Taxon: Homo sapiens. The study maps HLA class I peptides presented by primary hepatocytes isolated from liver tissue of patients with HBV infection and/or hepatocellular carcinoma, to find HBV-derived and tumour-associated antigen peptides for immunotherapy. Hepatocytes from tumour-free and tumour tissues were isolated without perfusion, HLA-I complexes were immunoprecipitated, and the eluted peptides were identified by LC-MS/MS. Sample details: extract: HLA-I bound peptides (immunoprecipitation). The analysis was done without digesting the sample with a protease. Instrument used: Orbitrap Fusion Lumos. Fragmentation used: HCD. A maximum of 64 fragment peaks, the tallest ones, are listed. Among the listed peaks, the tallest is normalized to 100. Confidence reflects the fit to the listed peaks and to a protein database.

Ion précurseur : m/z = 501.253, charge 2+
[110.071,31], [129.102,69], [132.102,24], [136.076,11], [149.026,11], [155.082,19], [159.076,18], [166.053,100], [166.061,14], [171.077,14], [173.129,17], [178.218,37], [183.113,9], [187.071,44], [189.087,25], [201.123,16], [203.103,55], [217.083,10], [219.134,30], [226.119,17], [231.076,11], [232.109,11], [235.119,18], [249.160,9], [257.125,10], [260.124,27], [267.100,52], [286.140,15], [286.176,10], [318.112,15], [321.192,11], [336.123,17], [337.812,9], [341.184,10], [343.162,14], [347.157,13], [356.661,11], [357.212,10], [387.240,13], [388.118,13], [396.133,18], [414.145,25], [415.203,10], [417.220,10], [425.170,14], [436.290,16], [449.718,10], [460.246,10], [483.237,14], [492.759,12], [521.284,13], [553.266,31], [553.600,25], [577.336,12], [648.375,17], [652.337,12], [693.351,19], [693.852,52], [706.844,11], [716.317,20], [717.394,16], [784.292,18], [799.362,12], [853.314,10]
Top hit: KYLATASTM(ox) (prob. 0.99)
PTMs: oxidation on M9
Chemical formula: C43H72N10O15S
Theoretical neutral mass: 1000.4899 Da
Share of listed intensity explained: 24%
Protein match: Myelin basic protein (MBP, P02686)
Position in protein: 147-155
Precursor neutral mass: 1000.491 Da
Order taken from the database: K1-T5
Interpreted peaks:
166.053,y1
267.100,y2
425.170,y4
577.336,b5
648.375,b6
203.103,y2-CH4SO
336.123,y3-H2O
387.240,b3-H2O
717.394,b7-H2O
136.076,imm Y